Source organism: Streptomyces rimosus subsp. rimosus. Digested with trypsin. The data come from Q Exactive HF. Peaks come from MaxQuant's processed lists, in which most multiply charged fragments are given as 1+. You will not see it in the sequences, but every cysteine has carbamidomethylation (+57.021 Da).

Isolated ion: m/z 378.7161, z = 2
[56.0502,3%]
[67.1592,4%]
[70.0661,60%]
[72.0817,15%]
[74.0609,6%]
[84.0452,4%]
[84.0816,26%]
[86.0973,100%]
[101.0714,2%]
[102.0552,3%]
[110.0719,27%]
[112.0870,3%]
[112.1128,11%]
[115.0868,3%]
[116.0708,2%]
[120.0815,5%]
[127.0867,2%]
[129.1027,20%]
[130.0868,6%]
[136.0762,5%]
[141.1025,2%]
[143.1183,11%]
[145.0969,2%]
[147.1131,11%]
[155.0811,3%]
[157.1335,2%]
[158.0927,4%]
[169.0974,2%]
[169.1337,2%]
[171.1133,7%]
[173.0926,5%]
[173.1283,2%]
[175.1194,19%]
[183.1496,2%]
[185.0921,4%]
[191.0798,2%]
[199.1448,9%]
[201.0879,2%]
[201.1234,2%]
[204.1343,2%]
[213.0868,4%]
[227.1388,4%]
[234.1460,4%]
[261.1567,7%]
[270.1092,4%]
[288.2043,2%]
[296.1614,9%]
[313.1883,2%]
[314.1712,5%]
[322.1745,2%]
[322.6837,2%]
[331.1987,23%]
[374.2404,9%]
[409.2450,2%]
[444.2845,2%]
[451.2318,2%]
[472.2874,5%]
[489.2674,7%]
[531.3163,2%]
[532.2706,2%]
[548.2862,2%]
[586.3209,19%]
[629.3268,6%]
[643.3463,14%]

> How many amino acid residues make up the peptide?
8 amino acid residues.

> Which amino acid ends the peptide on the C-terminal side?
Lysine, symbol K.

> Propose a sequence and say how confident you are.
LGPDLGGK [0.99]

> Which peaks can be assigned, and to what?
mz,ion
147.1131,y1 +K
204.1343,y2 +G
261.1567,y3 +G
374.2404,y4 +L
489.2674,y5 +D
586.3209,y6 +P
643.3463,y7 +G
322.1745,y7^2
171.1133,b2 +LG
129.1027,y1-H2O
130.0868,y1-NH3
143.1183,a2
127.0867,GP-CO internal
155.0811,GP internal
185.0921,PD-CO internal
213.0868,PD internal
270.1092,GPD internal
70.0661,immonium P
84.0816,immonium K-NH3
86.0973,immonium L/I

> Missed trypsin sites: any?
Zero.

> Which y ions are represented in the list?
y1, y2, y3, y4, y5, y6 and y7.

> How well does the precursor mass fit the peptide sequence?
The m/z calculates to 378.7162, so the error is -0.1 ppm.